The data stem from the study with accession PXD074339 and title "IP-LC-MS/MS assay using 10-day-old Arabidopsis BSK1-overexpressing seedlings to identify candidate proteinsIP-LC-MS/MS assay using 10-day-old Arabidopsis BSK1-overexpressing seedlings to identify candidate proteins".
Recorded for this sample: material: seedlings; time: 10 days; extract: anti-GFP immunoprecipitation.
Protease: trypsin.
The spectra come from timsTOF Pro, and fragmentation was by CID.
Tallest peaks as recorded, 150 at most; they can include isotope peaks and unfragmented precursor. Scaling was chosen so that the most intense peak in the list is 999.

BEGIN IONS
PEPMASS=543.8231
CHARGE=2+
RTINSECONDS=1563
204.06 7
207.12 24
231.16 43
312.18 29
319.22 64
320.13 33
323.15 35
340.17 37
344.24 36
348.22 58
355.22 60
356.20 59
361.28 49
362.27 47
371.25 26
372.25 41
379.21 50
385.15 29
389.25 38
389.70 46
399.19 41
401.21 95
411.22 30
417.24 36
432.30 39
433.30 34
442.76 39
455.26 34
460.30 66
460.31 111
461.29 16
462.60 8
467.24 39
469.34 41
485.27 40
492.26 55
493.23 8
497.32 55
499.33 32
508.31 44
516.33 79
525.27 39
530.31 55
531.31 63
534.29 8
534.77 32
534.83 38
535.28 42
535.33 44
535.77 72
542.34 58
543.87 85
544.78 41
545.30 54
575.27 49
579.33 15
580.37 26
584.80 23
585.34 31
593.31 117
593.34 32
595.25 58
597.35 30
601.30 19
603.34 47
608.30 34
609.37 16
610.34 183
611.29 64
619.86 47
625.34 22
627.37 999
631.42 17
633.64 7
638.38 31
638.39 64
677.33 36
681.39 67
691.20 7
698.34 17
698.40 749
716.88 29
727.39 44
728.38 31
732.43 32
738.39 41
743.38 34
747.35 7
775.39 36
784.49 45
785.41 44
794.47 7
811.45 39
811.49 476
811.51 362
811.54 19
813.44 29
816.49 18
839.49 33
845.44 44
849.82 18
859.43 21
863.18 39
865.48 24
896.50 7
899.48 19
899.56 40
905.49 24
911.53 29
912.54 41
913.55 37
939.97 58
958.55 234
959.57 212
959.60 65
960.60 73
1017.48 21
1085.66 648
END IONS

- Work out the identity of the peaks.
  int LNQ 356.20
b3-H2O 371.25
b4 460.30
y4 530.31
parent-H2O++ 534.83
parent-H2O++ isotope 535.33
y5-NH3 610.34
y5 627.37
y6 698.40
y7-NH3 794.47
y7 811.49
b8 912.54
b8 isotope 913.55
y8 958.55

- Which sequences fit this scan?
  KFLAPLNQR, probability 0.99

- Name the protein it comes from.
  DEAD-box ATP-dependent RNA helicase 39 (RH39, Q56X76), residues 286 to 294.

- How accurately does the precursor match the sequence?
  The deviation from the calculated m/z of 543.8246 is -2.7 ppm.

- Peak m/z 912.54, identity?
  Assignment for m/z 912.54: b8, i.e. the first 8 residues (KFLAPLNQ), charge 1+.

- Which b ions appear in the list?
  b4 and b8.